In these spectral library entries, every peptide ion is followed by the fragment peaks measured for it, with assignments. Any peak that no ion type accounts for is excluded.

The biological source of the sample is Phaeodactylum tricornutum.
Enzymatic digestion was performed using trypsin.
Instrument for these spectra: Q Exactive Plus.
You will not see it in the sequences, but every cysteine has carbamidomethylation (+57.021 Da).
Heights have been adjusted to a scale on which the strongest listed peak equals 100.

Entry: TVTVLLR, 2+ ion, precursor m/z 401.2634
72.081 27 immonium V
74.061 10 a1
86.097 70 immonium L/I
112.087 2 immonium R-NH3
158.092 3 y1-NH3
173.128 100 a2
175.119 20 y1
183.112 2 b2-H2O
185.165 5 internal-VL-CO
199.180 3 internal-LL-CO
201.123 21 b2
213.160 4 internal-VL
227.175 2 internal-LL
271.176 4 y2-NH3
284.160 2 b3-H2O
288.202 3 y2
314.207 4 internal-TVL
384.260 3 y3-NH3
500.354 7 y4
601.402 41 y5
How sure: 90%

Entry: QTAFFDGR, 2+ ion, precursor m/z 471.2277
74.061 11 immonium T
84.045 18 immonium Q-NH3
88.040 6 immonium D
101.071 12 a1
112.087 5 immonium R-NH3
120.081 100 immonium F
158.092 7 y1-NH3
175.118 23 y1
232.140 16 y2
321.155 4 y5++
494.235 5 y4
712.340 4 y6
How sure: 99%